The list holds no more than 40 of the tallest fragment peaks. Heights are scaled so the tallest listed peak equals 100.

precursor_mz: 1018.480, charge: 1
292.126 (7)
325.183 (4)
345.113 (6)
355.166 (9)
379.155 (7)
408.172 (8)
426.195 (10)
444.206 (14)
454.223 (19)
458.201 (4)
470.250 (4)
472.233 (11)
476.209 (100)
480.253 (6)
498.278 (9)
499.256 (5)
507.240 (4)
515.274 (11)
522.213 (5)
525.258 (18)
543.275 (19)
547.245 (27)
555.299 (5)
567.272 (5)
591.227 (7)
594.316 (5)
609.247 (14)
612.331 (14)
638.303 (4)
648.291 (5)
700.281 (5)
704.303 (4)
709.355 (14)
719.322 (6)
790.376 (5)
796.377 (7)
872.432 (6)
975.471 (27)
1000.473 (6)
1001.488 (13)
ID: VEAATAPSSW [near certain, 99%]
Mods: none
Intensity explained: 58%
Cleavages seen: 7 of 9
Protein: Peroxisomal biogenesis factor 39 (PEX39, Q5I0X4)
Position in protein: 87-96
Protein's organism: Homo sapiens
Measured neutral mass: 1017.473 Da
What each peak is: 292.126 y2 | 379.155 y3 | 454.223 b5-H2O | 458.201 y4-H2O | 472.233 b5 | 476.209 y4 | 515.274 a6 | 525.258 b6-H2O | 543.275 b6 | 547.245 y5 | 648.291 y6 | 709.355 b8-H2O | 719.322 y7 | 790.376 y8 | 796.377 b9-H2O | 1000.473 prec-H2O

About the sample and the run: Material from Homo sapiens was analysed. Conditions of this sample: material: pleural effusion cells; clinical group: epithelioid malignant pleural mesothelioma; extract: HLA class I peptides (W6/32 immunoprecipitation). The peptides were not produced by a protease digestion step. Source instrument: Bruker Daltonics timsTOF series.